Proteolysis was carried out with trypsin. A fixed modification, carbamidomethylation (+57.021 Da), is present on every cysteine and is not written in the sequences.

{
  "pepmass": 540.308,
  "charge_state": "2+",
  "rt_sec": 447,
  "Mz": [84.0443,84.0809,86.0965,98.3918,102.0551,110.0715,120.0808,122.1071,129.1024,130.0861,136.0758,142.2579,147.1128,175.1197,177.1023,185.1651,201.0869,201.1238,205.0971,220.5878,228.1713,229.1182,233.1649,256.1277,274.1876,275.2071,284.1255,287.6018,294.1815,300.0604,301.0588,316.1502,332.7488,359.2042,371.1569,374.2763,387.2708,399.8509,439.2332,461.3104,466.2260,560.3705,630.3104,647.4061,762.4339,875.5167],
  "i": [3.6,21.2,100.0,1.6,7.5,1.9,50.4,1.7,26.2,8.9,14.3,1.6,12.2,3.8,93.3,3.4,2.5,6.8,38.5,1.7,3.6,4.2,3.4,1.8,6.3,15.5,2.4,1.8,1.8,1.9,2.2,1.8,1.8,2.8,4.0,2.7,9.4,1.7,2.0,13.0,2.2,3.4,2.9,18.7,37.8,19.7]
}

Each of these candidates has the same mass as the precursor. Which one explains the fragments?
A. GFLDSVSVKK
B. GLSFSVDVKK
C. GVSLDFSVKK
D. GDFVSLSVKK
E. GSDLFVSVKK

A fits best. The matched b and y ions number 9 for A, 3 for B, 4 for C, 4 for D and 5 for E.

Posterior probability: 0.99
Assignments:
84.0809	imm K-17
86.0965	imm L/I
120.0808	imm F
129.1024	y1-18
130.0861	y1-17
147.1128	y1
177.1023	a2
201.1238	internal-LD-28
205.0971	b2
228.1713	internal-VK
229.1182	internal-LD
275.2071	y2
316.1502	internal-LDS
374.2763	y3
461.3104	y4
560.3705	y5
647.4061	y6
762.4339	y7
875.5167	y8